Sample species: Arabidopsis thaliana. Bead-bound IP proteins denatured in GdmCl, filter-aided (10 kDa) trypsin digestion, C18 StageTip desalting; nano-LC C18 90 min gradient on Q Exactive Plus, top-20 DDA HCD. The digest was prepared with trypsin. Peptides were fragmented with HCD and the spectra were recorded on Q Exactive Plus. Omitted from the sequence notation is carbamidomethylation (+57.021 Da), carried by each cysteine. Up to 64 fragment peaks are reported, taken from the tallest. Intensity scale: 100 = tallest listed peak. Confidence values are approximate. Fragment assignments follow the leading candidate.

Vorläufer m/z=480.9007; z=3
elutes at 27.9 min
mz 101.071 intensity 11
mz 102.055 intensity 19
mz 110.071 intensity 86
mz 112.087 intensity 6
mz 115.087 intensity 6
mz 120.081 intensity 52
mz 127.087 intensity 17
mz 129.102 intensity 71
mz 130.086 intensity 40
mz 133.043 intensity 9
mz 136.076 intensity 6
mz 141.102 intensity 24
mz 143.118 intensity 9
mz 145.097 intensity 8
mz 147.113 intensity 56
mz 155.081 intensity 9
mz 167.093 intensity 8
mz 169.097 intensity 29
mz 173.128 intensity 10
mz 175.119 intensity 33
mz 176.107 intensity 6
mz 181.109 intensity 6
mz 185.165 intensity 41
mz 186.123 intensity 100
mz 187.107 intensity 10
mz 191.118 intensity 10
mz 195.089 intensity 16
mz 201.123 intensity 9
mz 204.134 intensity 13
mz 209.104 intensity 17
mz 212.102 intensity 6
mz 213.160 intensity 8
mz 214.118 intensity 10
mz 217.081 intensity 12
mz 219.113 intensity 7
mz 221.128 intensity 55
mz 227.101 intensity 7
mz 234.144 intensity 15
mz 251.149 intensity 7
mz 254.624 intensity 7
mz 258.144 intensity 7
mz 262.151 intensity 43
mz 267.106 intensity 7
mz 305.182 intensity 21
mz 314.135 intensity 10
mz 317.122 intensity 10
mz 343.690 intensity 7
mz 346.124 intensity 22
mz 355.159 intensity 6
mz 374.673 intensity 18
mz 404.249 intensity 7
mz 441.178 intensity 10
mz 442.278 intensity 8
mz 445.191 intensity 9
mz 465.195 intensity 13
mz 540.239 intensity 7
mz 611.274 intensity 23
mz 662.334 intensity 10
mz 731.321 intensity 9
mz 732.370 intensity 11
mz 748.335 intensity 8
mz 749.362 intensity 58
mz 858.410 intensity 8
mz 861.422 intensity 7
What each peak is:
* 147.113 = y1+ +K
* 861.422 = y8+
* 355.159 = b6++
* 441.178 = b8++ +GD
* 129.102 = y1-H2O+
* 130.086 = y1-NH3+
* 221.128 = a2+
* 102.055 = E immonium
* 110.071 = H immonium
* 120.081 = F immonium
Shortlist: {"TFHGHEGDVNTVK": 0.90}
PTMs: none
Molecular formula: C62H93N19O21
Monoisotopic mass: 1439.6793 Da
Intensity explained: 33%
Bond coverage: 4 of 12
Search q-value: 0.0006
Precursor neutral mass: 1439.680 Da